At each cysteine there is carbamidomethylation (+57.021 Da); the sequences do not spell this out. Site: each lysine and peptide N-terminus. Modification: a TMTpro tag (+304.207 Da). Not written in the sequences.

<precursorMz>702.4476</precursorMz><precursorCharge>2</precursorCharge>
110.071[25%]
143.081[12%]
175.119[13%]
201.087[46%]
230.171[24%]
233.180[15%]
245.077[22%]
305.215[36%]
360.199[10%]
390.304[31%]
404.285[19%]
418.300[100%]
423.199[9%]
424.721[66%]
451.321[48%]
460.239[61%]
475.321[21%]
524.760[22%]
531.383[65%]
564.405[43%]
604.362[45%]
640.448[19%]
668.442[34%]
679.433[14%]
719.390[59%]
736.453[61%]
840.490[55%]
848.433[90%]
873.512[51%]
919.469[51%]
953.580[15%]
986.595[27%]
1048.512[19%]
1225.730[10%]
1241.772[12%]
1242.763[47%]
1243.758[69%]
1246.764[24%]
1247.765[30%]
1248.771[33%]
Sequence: LLHGDIK
ID confidence: 0.35
Lower-ranked matches: LIHGDIK 0.30; IIHGDIK 0.30
The sequence fits with Ile and with Leu.
Peaks accounted for (first sequence): {"110.071": "immonium H", "305.215": "intact tag", "390.304": "a1", "418.300": "b1", "423.199": "int LHGD", "451.321": "y1", "531.383": "b2", "564.405": "y2", "640.448": "a3", "668.442": "b3", "679.433": "y3", "736.453": "y4", "840.490": "b5", "873.512": "y5", "953.580": "b6", "986.595": "y6"}

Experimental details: In terms of species, the sample is from Homo sapiens. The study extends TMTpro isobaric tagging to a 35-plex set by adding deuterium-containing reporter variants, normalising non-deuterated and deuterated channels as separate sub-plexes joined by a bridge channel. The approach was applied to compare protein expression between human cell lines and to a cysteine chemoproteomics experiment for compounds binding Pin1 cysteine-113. Sample details: material: cells. Digestion of the proteins employed trypsin. The peptide ions were fragmented by HCD.